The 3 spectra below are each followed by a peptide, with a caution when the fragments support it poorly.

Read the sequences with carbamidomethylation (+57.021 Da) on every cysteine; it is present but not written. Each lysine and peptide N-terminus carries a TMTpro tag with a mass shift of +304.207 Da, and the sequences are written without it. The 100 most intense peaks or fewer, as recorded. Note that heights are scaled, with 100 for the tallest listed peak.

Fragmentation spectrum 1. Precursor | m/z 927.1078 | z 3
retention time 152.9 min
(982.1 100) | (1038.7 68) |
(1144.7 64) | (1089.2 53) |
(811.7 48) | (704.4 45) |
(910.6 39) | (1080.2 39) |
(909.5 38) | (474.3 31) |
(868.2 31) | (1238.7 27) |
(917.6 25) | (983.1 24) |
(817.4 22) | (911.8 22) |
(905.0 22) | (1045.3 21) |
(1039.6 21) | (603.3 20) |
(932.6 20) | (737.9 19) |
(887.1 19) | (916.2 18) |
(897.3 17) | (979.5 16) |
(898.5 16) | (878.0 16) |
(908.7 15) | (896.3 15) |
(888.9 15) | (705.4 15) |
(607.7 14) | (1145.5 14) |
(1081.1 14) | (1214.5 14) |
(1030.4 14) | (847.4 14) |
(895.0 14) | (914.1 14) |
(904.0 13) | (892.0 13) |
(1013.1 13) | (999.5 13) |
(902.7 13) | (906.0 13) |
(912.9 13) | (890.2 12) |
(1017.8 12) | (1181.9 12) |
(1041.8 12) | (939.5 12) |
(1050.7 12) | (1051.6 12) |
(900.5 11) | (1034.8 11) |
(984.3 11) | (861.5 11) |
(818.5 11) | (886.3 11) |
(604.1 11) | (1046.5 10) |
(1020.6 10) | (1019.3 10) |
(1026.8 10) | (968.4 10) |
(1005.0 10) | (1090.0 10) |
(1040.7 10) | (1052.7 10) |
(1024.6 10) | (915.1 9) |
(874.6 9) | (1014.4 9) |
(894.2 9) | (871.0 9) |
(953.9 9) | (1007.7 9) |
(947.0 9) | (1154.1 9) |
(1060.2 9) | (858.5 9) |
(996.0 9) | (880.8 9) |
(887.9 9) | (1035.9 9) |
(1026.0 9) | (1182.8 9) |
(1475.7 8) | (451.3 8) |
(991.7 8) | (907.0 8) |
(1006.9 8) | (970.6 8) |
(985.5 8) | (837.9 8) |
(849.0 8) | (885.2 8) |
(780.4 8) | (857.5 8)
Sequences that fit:
  N(deam)SEGDENYMEFLEVLTEGLER	uncertain
  NSEGDEN(deam)YMEFLEVLTEGLER	outside chance
The doubt is over which residue is modified.
What each peak is for the first candidate: 982.1 -> b14(2+); 1038.7 -> b15(2+); 1144.7 -> b17-H2O(2+); 1089.2 -> b16(2+); 811.7 -> b11(2+); 704.4 -> y6; 1080.2 -> b16-H2O(2+); 474.3 -> y4; 868.2 -> b12(2+); 1238.7 -> b19(2+); 817.4 -> y7; 603.3 -> y5; 932.6 -> b13(2+); 737.9 -> b10(2+); 705.4 -> y6 isotope; 1214.5 -> b8; 1181.9 -> b18(2+); 818.5 -> y7 isotope; 604.1 -> y5 isotope; 780.4 -> a5

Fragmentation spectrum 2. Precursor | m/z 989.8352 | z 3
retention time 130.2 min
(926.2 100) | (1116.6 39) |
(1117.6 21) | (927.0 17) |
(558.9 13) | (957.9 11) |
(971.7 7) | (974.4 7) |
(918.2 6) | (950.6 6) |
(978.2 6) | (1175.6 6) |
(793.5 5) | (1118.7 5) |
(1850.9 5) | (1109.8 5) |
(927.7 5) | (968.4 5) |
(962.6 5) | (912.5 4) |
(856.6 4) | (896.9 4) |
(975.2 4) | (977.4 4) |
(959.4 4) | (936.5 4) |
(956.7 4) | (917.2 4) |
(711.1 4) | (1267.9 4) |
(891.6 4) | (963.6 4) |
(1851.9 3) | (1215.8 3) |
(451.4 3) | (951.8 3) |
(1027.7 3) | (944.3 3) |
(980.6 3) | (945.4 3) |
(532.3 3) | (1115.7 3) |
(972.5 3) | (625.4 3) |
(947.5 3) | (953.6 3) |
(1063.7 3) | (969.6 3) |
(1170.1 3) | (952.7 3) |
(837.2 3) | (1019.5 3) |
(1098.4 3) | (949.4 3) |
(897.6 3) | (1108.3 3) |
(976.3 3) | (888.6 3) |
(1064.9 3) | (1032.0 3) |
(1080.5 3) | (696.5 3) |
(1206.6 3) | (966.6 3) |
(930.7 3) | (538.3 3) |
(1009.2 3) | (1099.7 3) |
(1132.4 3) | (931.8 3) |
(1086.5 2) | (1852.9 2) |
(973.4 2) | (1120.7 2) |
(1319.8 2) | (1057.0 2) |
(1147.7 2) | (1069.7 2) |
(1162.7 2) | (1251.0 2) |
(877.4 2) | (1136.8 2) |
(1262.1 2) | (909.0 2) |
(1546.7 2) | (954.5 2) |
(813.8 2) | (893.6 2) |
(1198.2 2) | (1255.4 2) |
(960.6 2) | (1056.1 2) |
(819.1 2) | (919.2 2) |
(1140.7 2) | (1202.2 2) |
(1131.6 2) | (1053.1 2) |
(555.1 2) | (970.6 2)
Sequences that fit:
  NLPSSFLQQTCGNVPYCASSK via the M+1 peak	probable
Modified residues: only the fixed ones
Intensity explained: 45%
Cleavages seen: 14 of 20
What each peak is: 926.2 -> b14(2+); 1116.6 -> y7; 1117.6 -> y7 isotope; 558.9 -> y7(2+); 950.6 -> b6; 1850.9 -> b14; 856.6 -> y5; 1851.9 -> b14 isotope; 1215.8 -> y8; 451.4 -> y1; 532.3 -> b2; 625.4 -> y3; 1063.7 -> b7; 1019.5 -> y6; 888.6 -> y13(2+); 696.5 -> y4; 538.3 -> y2; 1009.2 -> y15(2+); 1319.8 -> b9; 1546.7 -> y11

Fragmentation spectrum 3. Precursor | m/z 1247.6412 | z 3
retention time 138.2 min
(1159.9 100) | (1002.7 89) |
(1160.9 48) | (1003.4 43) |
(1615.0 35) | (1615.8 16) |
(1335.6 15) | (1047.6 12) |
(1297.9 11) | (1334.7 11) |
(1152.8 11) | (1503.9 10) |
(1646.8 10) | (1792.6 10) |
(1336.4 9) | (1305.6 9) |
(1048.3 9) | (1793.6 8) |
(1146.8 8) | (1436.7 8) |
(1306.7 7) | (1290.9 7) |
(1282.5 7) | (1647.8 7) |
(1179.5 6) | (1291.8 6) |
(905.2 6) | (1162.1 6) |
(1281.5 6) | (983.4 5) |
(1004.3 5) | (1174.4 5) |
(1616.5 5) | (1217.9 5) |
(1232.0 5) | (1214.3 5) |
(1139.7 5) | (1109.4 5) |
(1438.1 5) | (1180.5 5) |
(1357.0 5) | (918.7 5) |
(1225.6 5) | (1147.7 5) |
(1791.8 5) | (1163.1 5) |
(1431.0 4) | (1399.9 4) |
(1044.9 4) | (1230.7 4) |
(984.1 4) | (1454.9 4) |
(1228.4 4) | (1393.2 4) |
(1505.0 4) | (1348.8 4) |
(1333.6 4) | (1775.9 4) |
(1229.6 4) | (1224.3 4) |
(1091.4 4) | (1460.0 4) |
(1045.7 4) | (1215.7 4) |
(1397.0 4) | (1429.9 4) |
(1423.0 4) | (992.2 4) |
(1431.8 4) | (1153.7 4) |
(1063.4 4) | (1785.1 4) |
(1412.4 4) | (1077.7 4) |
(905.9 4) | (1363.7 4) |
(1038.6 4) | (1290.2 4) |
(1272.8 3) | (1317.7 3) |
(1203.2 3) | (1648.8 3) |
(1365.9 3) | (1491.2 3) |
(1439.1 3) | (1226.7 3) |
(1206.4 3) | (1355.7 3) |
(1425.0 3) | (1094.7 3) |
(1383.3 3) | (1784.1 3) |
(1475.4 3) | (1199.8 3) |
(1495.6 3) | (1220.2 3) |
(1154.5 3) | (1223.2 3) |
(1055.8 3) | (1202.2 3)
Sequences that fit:
  GLESQVLDKEEEQPLWAANEN(deam)SVQMMR	outside chance
  GLESQVLDKEEEQPLWAAN(deam)ENSVQMMR	outside chance
  GLESQVLDKEEEQPLWAANENSVQ(deam)MMR	outside chance
The doubt is over which residue is modified.
What each peak is for the first candidate: 1047.6 -> b13(2+); 1297.9 -> y19(2+); 1152.8 -> b15(2+); 1146.8 -> b8; 1109.4 -> y9; 1147.7 -> b8 isotope; 1775.9 -> y15

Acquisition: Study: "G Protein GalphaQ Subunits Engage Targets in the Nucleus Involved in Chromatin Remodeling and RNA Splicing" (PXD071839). The sample derives from Homo sapiens. Sample conditions: strain: HEK293A; material: cells; extract: streptavidin pulldown of biotinylated proteins; multiplexed conditions: Galphaq(Q209L)-TurboID, Galphaq(wild type)-TurboID, TurboID-CaaX control. Protease for the digest: trypsin. Fragment spectra were generated by CID and measured on Orbitrap Fusion. Fragments were measured at unit resolution, so match them within 0.5 m/z.